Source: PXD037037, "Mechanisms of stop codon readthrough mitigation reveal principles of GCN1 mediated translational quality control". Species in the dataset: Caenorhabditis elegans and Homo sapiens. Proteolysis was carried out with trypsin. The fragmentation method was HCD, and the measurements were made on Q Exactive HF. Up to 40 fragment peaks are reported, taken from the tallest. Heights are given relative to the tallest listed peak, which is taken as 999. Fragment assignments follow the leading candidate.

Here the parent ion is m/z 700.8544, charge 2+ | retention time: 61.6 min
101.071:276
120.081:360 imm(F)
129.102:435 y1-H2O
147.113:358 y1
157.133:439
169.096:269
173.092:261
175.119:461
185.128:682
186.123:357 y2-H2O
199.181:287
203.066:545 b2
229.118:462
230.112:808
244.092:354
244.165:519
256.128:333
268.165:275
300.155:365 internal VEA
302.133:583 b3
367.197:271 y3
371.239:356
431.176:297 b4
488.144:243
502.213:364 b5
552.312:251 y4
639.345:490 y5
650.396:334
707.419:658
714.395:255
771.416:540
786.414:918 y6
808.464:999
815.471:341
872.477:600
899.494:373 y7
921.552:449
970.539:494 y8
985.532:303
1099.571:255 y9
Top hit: SDVEAIFSK[+57.0215]YGK (confidence 0.90)
Elemental formula: C63H97N15O21
Theoretical neutral mass: 1399.6983 Da
Matched intensity: 39%
Backbone bonds with an ion: 9 of 11
Residues whose order the peaks leave open: S1-D2, Y10-G11